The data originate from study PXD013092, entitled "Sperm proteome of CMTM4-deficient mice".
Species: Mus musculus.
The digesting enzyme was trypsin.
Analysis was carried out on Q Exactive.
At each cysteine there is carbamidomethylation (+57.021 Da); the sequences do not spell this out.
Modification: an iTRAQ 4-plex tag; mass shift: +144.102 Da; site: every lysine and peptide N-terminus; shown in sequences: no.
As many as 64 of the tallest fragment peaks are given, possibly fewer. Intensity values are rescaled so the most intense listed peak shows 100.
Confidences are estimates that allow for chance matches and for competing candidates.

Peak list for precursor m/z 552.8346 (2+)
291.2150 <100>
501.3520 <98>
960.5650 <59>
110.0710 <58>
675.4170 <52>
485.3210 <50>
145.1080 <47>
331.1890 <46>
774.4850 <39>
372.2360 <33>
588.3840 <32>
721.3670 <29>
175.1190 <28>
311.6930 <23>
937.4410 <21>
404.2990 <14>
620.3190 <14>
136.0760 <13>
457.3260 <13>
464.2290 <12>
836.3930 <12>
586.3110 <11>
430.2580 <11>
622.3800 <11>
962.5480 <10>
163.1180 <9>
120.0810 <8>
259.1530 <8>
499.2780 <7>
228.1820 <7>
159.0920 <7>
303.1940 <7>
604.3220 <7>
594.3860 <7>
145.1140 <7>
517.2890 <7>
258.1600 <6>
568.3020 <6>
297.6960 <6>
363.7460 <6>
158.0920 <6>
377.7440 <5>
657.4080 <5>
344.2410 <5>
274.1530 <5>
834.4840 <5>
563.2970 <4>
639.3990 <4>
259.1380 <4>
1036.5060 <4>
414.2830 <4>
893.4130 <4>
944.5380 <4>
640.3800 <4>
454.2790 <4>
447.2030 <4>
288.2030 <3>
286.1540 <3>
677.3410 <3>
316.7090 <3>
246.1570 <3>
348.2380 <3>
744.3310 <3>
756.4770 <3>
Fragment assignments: 291.2150 is y1 +K, 404.2990 is y2 +L, 501.3520 is y3 +P, 588.3840 is y4 +S, 675.4170 is y5 +S, 774.4850 is y6 +V, 331.1890 is b1 +W, 430.2580 is b2 +V, 517.2890 is b3 +S, 604.3220 is b4 +S, 657.4080 is y5-H2O, 756.4770 is y6-H2O, 499.2780 is b3-H2O, 586.3110 is b4-H2O, 303.1940 is a1, 159.0920 is W immonium, 145.1080 is cleaved tag
Call: WVSSPLK
Assignment confidence: almost certain, 99%
Molecular formula: C47[13C]6H85N11[15N]2O12; Monoisotopic mass: 1103.6583 Da; Share of listed intensity explained: 48%; Bonds covered: 6 of 6; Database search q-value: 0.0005; Order not fixed by the main ion series: none